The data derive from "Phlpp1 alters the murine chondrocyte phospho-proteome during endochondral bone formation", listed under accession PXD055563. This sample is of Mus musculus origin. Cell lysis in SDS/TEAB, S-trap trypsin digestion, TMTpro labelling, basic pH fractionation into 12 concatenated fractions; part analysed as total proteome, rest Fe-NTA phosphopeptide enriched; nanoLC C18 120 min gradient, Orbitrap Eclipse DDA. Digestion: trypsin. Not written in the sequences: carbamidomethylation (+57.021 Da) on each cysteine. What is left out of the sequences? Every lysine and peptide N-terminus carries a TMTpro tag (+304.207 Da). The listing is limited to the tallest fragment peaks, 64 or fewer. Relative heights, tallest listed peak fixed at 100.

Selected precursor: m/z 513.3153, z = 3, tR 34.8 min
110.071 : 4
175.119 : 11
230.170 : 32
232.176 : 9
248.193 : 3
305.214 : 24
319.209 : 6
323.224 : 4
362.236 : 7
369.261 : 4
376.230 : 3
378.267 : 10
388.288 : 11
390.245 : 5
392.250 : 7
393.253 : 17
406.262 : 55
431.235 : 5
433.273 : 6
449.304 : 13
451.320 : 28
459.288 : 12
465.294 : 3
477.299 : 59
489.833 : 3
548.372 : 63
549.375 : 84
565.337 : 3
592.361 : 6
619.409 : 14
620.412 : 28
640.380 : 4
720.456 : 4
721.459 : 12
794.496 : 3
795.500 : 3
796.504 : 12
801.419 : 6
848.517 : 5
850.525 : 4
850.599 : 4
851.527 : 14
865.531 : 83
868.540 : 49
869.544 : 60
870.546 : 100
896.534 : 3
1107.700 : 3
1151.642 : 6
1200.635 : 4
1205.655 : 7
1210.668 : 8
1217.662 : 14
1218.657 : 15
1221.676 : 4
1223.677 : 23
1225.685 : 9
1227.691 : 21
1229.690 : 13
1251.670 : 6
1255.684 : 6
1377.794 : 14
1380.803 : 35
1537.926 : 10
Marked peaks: {"cleaved tag": 305.21, "y1": 175.12, "p": 1537.93, "y6": 801.42, "y3": 431.24, "b2": 850.60, "b1^2": 369.26, "b4": 1107.70, "b3^2": 489.83}
Rank 1: KLQEQQR 90%
Mass error: +0.5 ppm; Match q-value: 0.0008; Protein match: Nucleobindin-1 (Nucb1, Q02819); Taxon: Mus musculus; Order not shown by the fragments: none